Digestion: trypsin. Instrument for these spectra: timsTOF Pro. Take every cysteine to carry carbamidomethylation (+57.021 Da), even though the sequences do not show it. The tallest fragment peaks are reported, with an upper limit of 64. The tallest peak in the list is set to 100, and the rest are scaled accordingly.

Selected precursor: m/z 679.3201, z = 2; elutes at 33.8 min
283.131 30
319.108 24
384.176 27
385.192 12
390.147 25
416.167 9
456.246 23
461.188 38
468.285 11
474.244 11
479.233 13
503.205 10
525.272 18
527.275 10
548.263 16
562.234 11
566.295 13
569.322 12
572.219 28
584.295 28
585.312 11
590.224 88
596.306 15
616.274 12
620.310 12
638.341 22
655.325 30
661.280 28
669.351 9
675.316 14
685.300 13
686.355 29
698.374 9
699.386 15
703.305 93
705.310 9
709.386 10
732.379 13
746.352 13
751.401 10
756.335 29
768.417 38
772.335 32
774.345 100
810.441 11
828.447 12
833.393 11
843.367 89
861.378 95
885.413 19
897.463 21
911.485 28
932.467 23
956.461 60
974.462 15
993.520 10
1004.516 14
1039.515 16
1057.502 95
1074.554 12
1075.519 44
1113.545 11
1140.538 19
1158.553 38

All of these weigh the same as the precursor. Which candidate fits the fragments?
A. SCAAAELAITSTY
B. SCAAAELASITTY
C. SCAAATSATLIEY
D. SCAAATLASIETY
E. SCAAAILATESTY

(B)
b and y ion matches: 13 for A, 16 for B, 8 for C, 11 for D and 7 for E.

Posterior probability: 99%
Assigned peaks: 283.131 y2+ +TY; 384.176 y3+ +T; 584.295 y5+ +SI; 655.325 y6+ +A; 768.417 y7+ +L; 897.463 y8+ +E; 1039.515 y10+ +AA; 319.108 b3+ +SCA; 390.147 b4+ +A; 461.188 b5+ +A; 590.224 b6+ +E; 703.305 b7+ +L; 774.345 b8+ +A; 861.378 b9+ +S; 974.462 b10+ +I; 1075.519 b11+ +T; 572.219 b6-H2O+; 685.300 b7-H2O+; 756.335 b8-H2O+; 843.367 b9-H2O+; 956.461 b10-H2O+; 1057.502 b11-H2O+; 1158.553 b12-H2O+; 562.234 a6+; 675.316 a7+; 746.352 a8+